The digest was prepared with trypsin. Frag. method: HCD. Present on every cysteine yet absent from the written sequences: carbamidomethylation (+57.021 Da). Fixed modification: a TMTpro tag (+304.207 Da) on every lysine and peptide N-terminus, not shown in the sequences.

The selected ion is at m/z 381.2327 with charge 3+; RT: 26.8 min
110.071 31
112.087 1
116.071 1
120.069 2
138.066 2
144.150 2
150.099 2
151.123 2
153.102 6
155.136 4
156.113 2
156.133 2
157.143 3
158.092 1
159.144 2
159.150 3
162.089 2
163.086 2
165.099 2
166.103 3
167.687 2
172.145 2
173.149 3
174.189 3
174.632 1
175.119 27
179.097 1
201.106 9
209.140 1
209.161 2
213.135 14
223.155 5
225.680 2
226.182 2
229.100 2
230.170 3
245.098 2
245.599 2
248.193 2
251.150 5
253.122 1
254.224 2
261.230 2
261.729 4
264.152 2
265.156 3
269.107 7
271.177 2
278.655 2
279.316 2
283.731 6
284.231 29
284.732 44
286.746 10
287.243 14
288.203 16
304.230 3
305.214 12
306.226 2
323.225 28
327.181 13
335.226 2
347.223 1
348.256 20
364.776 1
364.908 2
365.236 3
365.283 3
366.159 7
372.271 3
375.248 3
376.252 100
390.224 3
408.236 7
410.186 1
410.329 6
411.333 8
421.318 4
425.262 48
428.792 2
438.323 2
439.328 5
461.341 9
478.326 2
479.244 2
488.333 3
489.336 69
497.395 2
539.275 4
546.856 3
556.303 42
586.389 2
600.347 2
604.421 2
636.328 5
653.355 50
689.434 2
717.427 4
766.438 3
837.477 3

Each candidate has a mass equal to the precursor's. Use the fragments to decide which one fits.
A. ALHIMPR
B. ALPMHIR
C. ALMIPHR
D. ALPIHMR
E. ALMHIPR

B; ALPMHIR. The b and y ions that match come to 6 for A, 13 for B, 6 for C, 9 for D and 6 for E.

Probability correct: 0.99
Matched peaks:
110.071 immonium H
112.087 immonium R-NH3
158.092 y1-NH3
175.119 y1
201.106 int PM-CO
213.135 y3^2
223.155 int HI-CO
229.100 int PM
251.150 int HI
269.107 int MH
271.177 y2-NH3
278.655 y4^2
288.203 y2
305.214 intact tag
327.181 y5^2
348.256 a1
366.159 int PMH
376.252 b1
408.236 y3-NH3
425.262 y3
461.341 a2
479.244 int LPMH
489.336 b2
539.275 y4-NH3
556.303 y4
586.389 b3
636.328 y5-NH3
653.355 y5
689.434 a4
717.427 b4
766.438 y6